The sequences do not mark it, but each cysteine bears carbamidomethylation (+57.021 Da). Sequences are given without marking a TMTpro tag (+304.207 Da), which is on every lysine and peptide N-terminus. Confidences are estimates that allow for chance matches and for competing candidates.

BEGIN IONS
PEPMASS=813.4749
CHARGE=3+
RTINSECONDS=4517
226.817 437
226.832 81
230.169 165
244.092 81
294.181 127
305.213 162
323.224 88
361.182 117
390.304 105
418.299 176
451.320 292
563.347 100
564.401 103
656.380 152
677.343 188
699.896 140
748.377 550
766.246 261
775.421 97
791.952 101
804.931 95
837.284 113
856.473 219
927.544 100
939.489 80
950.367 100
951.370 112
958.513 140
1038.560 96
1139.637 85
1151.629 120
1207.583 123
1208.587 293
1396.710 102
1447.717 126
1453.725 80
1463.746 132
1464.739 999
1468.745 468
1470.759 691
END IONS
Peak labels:
m/z 451.320: y1
m/z 564.401: y2
m/z 927.544: y5
m/z 563.347: b4++
m/z 656.380: b6++
m/z 699.896: b7++
m/z 791.952: b9++
m/z 856.473: b10++
m/z 305.213: intact tag
Leading candidate: KYPQADSLAEYLK, probability 99%
Mods: only the fixed ones
Theoretical neutral mass: 2437.4038 Da
Precursor mass error: -0.4 ppm
Explained intensity: 18%
Measured neutral mass: 2437.403 Da
Residues the ladder does not order: K1-Q4, A5-D6

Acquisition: Proteolysis: trypsin. Note that the instrument was Orbitrap Fusion Lumos.